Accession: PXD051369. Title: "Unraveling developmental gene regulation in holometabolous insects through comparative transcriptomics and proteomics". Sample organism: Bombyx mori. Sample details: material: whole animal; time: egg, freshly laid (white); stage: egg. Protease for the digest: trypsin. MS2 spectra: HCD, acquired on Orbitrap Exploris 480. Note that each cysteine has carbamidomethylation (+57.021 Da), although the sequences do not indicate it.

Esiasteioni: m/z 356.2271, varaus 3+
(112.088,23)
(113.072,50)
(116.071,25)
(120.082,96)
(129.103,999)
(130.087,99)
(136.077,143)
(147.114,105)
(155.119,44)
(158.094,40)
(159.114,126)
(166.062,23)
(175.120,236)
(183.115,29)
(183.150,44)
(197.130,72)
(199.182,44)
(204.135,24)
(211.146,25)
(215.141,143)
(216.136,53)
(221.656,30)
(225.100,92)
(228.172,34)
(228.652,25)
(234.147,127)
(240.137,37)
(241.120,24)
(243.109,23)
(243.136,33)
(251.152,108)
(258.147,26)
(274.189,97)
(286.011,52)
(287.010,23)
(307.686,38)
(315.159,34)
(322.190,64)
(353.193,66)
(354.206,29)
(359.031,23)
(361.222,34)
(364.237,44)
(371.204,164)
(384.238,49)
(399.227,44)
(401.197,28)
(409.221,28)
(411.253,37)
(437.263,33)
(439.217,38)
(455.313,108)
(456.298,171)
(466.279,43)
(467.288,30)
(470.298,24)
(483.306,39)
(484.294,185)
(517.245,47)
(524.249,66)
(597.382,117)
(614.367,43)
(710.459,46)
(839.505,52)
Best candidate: VKEIILHSK (confidence 99%)
PTMs: none; Chemical formula: C49H87N13O13; Theoretical neutral mass: 1065.6546 Da; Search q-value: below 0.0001; Residues whose order the peaks leave open: V1-K2
Labelled peaks: 129.103: y1-H2O; 130.087: y1-NH3; 147.114: y1; 211.146: b2-NH3; 216.136: y2-H2O; 228.172: b2; 234.147: y2; 353.193: y3-H2O; 364.237: internal ILH; 371.204: y3; 411.253: y7-H2O++; 466.279: y4-H2O; 470.298: b4; 484.294: y4; 597.382: y5; 710.459: y6; 839.505: y7